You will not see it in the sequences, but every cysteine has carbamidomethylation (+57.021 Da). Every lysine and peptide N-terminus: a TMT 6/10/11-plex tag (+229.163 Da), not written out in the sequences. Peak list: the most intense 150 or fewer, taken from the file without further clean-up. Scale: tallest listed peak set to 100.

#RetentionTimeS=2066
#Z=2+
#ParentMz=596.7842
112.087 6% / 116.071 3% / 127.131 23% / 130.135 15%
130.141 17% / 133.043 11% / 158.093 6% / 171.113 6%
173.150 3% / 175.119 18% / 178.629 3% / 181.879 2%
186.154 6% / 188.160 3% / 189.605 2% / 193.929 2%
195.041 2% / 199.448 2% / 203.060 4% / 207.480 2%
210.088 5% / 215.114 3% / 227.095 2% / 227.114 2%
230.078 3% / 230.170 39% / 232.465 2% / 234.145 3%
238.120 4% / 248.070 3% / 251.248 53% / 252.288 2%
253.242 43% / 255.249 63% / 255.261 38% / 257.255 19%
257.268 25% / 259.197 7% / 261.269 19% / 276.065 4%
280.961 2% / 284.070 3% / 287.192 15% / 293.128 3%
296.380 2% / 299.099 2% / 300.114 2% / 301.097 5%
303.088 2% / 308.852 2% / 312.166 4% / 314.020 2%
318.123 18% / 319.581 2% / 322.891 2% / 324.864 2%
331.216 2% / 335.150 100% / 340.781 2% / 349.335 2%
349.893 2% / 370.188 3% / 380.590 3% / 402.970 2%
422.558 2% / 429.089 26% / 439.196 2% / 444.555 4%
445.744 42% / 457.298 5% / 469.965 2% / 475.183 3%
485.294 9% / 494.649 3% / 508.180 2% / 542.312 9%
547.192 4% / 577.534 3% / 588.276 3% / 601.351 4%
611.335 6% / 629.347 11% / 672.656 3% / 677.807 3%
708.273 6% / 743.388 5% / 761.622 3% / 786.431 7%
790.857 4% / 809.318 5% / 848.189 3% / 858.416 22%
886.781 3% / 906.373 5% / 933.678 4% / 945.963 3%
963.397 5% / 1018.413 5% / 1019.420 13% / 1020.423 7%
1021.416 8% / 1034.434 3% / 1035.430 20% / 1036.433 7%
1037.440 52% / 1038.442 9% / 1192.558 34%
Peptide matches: {"GPTGSNDCR": 0.99}
Formula: C43[13C]4H78N15[15N]O18S
Share of listed intensity explained: 39%
Observed mass: 1191.554 Da
Residues whose order the peaks leave open: none
Ion assignments: y1 175.119; y2 335.150; y6 708.273; y7 809.318; y8 906.373; b1 287.192; b3 485.294; b4 542.312; b5 629.347; b6 743.388; b7 858.416; y1-NH3 158.093; y2-NH3 318.123; y4-NH3 547.192; b5-H2O 611.335; a1 259.197; a3 457.298; a5 601.351; prec 1192.558; immonium R-NH3 112.087; immonium C(cam) 133.043; intact tag 230.170; reporter ion 127.131; reporter ion 130.135; reporter ion 130.141

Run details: The sample was sourced from Cyprinodon variegatus. Sample details: run type: fraction series; material: liver; sex: male; TMT mix: 5 ethinyl estradiol 100 ng/L pools and 5 solvent control (DMSO) pools; time: 7 days exposure. Protein digestion was performed with trypsin. Spectra were acquired on LTQ Orbitrap Elite.